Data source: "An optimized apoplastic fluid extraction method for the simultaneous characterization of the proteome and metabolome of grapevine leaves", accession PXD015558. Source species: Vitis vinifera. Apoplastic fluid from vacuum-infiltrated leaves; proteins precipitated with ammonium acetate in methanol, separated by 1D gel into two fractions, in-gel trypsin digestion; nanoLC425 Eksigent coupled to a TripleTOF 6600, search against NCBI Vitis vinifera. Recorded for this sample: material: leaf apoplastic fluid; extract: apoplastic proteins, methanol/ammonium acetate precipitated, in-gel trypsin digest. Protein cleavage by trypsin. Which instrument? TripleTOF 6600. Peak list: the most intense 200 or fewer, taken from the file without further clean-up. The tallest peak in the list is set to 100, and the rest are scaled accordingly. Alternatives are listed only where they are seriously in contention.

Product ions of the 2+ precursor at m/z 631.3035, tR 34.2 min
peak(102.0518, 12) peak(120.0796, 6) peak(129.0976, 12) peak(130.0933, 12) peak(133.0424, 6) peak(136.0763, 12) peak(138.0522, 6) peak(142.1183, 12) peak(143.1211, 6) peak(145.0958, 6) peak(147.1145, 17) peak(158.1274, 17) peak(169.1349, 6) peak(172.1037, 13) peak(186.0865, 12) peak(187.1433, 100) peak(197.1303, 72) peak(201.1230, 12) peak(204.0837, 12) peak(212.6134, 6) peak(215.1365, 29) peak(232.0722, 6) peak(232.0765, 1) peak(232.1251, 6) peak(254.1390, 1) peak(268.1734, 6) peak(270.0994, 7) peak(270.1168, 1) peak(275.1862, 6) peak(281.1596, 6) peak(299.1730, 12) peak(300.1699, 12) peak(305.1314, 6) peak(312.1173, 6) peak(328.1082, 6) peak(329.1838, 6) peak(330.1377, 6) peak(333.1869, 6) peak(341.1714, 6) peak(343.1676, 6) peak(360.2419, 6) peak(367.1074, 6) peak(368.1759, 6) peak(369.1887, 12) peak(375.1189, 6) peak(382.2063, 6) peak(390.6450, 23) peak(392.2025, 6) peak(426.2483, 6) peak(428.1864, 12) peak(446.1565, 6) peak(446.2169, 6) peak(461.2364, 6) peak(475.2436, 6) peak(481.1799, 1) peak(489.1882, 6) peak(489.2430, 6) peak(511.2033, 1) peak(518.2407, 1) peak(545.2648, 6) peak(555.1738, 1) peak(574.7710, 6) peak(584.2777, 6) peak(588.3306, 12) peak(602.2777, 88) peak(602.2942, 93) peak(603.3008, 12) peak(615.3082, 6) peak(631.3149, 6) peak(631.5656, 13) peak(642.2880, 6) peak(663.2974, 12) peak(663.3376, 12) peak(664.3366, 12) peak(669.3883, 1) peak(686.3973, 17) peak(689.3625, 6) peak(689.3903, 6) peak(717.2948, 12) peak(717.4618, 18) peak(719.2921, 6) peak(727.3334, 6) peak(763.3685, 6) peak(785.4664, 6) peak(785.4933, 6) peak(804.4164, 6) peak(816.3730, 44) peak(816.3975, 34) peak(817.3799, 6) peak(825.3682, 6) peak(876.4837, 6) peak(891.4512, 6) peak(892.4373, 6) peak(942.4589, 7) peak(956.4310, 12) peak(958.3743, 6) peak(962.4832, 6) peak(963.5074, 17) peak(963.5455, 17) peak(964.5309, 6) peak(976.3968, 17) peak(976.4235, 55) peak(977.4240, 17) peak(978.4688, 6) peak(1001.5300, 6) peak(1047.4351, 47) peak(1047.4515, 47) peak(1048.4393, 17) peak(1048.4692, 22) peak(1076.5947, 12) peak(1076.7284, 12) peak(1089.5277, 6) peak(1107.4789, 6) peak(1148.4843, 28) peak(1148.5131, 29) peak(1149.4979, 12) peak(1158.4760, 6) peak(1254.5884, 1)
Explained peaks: 147.1145 = y1 +K; 333.1869 = y2 +W; 602.2942 = y5 +PDG; 717.2948 = y6 +D; 816.3975 = y7 +V; 976.4235 = y8 +C(cam); 1047.4515 = y9 +A; 1148.5131 = y10 +T; 574.7710 = y10²⁺; 215.1365 = b2 +IT; 446.2169 = b4 +AC(cam); 545.2648 = b5 +V; 584.2777 = y5-H2O; 958.3743 = y8-H2O; 197.1303 = b2-H2O; 268.1734 = b3-H2O; 428.1864 = b4-H2O; 642.2880 = b6-H2O; 187.1433 = a2; 133.0424 = imm(C(cam)); 603.3008 = y5 isotope; 977.4240 = y8 isotope; 1048.4393 = y9 isotope; 1048.4692 = y9 isotope; 1149.4979 = y10 isotope
Candidate sequences:
#1 ITAC(cam)VDPDGWK | 0.90
Mods: carbamidomethylation on C4
Formula: C55H84N14O18S
Calculated mass: 1260.5809 Da
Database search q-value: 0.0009
Observed mass: 1260.592 Da
Stretches of unproven order: P7-G9